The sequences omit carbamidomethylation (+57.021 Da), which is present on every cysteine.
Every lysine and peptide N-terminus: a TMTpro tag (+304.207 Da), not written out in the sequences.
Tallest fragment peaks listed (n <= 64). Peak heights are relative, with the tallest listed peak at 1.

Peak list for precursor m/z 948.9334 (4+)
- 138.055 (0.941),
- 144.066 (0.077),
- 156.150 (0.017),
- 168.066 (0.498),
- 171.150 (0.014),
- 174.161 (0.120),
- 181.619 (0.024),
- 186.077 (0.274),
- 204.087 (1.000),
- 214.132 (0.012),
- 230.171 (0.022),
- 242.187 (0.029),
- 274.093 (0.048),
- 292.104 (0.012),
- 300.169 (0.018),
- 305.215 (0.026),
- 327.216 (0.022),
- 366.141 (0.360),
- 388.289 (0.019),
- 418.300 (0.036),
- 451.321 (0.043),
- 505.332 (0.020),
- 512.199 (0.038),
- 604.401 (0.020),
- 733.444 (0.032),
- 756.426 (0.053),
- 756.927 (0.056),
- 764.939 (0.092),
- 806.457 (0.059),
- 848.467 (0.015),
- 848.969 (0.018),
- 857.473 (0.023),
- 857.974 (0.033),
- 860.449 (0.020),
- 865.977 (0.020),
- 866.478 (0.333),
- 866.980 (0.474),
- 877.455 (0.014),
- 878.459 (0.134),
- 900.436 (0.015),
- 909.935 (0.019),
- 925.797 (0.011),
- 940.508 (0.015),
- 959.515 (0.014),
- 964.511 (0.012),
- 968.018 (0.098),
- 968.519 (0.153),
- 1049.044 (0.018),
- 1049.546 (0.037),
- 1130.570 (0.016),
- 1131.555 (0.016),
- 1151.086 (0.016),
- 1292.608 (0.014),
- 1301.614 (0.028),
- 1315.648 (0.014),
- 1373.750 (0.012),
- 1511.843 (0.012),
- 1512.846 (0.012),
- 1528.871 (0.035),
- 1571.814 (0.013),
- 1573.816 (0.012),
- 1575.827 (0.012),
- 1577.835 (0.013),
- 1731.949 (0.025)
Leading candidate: LSVECANK plus an N-glycan near 2264 Da; its composition is open
Confidence: good, 90%
Labelled peaks: 451.321: y1, 418.300: b1, 505.332: b2, 604.401: b3, 733.444: b4, 964.511: b6, 138.055: HexNAc fragment, 144.066: HexNAc fragment, 168.066: HexNAc-2H2O, 186.077: HexNAc-H2O, 204.087: HexNAc, 366.141: HexHexNAc, 512.199: HexHexNAcFuc, 764.939: Y0^2+, 866.478: Y1^2+, 968.018: Y2^2+, 1049.044: Y3^2+, 1528.871: Y0, 1731.949: Y1, 305.215: cleaved tag, 866.980: Y1^2+ M+1, 968.519: Y2^2+ M+1, 1049.546: Y3^2+ M+1

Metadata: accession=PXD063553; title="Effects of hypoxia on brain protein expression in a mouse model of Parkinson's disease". Species: Mus musculus. Protease: trypsin. Method used for fragmentation: HCD.